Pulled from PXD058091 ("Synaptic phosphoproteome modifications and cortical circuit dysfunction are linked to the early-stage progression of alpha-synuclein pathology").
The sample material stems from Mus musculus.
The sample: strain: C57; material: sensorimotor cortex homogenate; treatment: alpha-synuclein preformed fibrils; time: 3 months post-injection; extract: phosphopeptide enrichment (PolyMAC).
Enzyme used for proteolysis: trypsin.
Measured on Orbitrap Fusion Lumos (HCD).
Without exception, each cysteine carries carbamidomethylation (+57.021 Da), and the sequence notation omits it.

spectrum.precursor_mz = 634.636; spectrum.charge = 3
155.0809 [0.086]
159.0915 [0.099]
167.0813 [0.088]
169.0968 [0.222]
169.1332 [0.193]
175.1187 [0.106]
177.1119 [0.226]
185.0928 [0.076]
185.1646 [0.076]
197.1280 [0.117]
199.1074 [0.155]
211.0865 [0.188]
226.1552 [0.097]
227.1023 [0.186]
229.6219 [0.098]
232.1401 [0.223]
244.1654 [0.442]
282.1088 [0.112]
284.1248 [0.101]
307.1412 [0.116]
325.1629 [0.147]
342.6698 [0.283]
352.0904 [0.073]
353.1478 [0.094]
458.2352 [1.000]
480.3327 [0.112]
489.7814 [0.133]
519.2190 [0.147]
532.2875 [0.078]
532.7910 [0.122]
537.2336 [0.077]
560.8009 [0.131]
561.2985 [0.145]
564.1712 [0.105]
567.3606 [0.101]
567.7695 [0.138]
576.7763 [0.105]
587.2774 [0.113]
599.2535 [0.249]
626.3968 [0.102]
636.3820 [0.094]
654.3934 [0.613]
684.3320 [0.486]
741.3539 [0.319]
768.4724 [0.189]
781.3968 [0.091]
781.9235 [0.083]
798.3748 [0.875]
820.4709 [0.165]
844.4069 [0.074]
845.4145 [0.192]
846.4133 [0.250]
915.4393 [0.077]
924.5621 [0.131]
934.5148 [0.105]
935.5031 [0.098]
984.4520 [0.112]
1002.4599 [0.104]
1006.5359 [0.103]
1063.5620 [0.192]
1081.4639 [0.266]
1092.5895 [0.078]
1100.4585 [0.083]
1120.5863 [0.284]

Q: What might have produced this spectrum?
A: RPLLSSPS(ph)WGGPEPEGR
Match confidence: fairly confident
Close rivals: RPLLSS(ph)PSWGGPEPEGR [doubtful]
These differ only in where the modification sits.

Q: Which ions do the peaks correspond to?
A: [(175.1187, "y1"), (232.1401, "y2"), (458.2352, "y4"), (229.6219, "y4 2+"), (587.2774, "y5"), (684.3320, "y6"), (342.6698, "y6 2+"), (741.3539, "y7"), (798.3748, "y8"), (984.4520, "y9"), (480.3327, "b4"), (567.3606, "b5"), (654.3934, "b6"), (636.3820, "b6-H2O"), (820.4709, "b8-H3PO4"), (1063.5620, "b10-H3PO4"), (532.2875, "b10-H3PO4 2+"), (1120.5863, "b11-H3PO4"), (560.8009, "b11-H3PO4 2+"), (626.3968, "a6"), (155.0809, "internal GP"), (167.0813, "internal SP-H2O"), (185.0928, "internal SP"), (199.1074, "internal PE-CO"), (227.1023, "internal PE"), (284.1248, "internal GPE"), (352.0904, "internal SPS(ph)"), (159.0915, "immonium W"), (561.2985, "b11-H3PO4 2+ M+1")]